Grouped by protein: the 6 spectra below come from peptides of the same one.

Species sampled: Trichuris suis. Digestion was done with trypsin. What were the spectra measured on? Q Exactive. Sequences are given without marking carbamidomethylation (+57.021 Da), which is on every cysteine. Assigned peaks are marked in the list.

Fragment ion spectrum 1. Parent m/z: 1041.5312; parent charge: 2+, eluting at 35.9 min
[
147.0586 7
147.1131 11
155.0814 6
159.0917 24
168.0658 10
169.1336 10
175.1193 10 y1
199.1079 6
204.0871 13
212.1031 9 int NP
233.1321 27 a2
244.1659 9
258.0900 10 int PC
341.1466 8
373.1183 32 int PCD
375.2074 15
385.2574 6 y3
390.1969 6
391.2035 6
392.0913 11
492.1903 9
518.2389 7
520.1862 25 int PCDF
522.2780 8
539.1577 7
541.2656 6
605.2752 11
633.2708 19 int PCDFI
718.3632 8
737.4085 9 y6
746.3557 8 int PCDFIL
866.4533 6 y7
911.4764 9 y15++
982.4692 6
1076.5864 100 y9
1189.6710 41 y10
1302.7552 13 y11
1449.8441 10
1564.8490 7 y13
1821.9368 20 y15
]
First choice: M[Oxidation]IPCDFILPIETHNPIR 99%

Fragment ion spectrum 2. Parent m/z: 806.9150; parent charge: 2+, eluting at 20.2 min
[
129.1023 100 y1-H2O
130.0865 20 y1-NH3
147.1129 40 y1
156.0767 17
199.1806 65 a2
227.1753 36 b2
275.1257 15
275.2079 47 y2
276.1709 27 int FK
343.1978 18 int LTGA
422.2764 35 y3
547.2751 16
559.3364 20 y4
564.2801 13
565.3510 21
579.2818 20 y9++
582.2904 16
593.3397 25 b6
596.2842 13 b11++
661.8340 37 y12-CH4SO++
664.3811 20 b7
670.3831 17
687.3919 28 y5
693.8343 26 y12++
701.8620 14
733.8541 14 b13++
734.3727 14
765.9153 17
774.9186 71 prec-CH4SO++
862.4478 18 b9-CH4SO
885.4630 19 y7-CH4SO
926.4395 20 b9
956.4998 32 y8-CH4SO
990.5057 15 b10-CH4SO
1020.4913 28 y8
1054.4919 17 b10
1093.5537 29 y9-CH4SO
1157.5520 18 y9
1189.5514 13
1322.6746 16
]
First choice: LLTGAHAM[Oxidation]DQHFKK 99%

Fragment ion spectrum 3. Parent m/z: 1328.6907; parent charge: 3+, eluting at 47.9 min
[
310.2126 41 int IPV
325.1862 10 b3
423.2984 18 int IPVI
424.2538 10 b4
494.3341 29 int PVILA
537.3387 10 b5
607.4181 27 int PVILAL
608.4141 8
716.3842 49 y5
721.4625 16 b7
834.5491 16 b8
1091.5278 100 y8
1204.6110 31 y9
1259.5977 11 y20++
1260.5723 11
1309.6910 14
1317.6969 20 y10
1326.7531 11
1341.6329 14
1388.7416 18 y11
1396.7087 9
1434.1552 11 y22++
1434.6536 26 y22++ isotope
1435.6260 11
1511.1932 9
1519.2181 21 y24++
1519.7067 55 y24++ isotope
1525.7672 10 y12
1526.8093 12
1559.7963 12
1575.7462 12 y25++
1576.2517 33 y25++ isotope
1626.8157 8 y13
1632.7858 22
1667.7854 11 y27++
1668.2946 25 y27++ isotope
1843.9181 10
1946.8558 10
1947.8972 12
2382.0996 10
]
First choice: NIPVILALIGIWYHNFFGCETHALLPYDQYLHR 99%

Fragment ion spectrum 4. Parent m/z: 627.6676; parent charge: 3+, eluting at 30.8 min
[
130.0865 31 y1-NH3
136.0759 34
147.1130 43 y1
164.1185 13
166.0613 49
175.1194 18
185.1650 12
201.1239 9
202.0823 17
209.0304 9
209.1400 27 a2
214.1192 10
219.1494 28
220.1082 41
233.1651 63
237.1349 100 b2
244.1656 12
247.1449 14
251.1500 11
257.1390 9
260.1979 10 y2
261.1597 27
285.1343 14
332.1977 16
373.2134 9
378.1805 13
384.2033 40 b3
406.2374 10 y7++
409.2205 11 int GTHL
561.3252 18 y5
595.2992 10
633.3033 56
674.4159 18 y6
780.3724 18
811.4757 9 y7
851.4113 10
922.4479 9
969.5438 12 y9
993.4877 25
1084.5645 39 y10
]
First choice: VHFVSNIDGTHLAETLK 99%

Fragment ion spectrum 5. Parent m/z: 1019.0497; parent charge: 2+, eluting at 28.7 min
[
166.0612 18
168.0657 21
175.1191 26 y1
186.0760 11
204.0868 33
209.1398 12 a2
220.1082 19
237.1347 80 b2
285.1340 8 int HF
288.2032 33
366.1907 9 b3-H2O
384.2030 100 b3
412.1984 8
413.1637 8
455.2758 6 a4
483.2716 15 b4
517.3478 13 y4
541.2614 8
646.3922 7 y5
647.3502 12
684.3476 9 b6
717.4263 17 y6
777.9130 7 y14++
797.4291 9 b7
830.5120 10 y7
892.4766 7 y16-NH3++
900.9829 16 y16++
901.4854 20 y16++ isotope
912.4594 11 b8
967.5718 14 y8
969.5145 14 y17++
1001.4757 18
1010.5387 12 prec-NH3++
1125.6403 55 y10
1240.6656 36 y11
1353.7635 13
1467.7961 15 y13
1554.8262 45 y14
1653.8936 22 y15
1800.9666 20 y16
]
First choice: VHFVSNIDGTHLAETLKR 99%

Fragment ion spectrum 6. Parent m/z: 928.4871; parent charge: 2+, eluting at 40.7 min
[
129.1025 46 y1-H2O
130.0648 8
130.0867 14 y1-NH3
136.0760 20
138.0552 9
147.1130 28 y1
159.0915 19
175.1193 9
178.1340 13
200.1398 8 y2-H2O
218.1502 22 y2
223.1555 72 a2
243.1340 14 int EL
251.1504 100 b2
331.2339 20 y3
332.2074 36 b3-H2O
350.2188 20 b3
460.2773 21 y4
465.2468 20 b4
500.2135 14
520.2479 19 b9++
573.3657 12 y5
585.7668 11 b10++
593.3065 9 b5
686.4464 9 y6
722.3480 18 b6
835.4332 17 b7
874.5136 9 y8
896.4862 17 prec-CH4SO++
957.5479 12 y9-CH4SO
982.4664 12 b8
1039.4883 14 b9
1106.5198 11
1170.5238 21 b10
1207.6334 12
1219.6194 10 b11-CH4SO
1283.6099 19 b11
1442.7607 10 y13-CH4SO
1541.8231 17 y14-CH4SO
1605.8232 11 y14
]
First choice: HLVDQELM[Oxidation]GMLIELAK 99%

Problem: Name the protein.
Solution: Glucose-6-phosphate isomerase (M513_06373, A0A085M671).

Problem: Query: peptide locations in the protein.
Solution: HLVDQELMGMLIELAK (209-224), VHFVSNIDGTHLAETLK (331-347), VHFVSNIDGTHLAETLKR (331-348), LLTGAHAMDQHFKK (446-459), NIPVILALIGIWYHNFFGCETHALLPYDQYLHR (465-497), MIPCDFILPIETHNPIR (551-567).

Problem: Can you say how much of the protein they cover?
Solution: Out of 1108 residues, 98; that is 9%.